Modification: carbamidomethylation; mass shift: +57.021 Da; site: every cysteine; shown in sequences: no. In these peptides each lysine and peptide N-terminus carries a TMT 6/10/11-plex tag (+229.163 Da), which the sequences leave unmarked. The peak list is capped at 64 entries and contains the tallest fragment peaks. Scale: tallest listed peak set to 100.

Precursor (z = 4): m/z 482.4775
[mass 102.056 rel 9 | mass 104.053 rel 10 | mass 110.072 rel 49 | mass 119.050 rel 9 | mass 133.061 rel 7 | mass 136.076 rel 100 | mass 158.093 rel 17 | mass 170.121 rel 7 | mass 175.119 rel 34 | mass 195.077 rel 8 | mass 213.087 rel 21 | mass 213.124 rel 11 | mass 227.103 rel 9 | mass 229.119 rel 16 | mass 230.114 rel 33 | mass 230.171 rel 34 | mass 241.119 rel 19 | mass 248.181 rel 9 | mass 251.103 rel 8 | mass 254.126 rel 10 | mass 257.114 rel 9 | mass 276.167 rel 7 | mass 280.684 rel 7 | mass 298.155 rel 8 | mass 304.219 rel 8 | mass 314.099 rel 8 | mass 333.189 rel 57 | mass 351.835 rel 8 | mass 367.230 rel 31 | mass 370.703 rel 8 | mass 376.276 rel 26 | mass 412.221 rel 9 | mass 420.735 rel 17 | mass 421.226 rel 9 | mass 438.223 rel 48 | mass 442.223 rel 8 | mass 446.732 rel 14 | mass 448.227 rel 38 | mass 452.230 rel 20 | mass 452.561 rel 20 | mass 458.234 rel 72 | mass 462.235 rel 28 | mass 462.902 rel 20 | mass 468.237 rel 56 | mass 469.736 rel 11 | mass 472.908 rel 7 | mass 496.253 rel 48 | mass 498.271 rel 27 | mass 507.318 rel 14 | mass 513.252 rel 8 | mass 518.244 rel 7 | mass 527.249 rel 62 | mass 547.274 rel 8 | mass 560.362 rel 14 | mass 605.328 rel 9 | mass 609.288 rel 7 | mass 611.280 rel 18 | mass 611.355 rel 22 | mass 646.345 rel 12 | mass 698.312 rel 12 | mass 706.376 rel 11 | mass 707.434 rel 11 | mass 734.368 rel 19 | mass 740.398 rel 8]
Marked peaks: 175.119: y1 +R | 276.167: y2 +T | 333.189: y3 +G | 496.253: y4 +Y | 611.280: y5 +D | 698.312: y6 +S | 367.230: b1 +H | 498.271: b2 +M | 611.355: b3 +L | 740.398: b4 +E | 370.703: b4(2+) | 158.093: y1-NH3 | 102.056: imm(E) | 104.053: imm(M) | 110.072: imm(H) | 136.076: imm(Y) | 230.171: intact tag
Suggested sequence: HMLEM(ox)NDLSDYGTR (99%)
Chemical formula: C77[13C]4H128N21[15N]O28S2
Calculated mass: 1925.8814 Da
Explained intensity: 38%
Bond coverage: 10 of 13
Neutral mass: 1925.881 Da
Order not fixed by the main ion series: M5-L8

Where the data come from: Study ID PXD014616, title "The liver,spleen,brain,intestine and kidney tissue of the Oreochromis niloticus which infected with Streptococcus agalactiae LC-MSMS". Material from Oreochromis niloticus niloticus was analysed. Conditions of this sample: fraction: 5. Peptides were produced with trypsin as the protease. The measurements used Q Exactive as the mass spectrometer and HCD for fragmentation.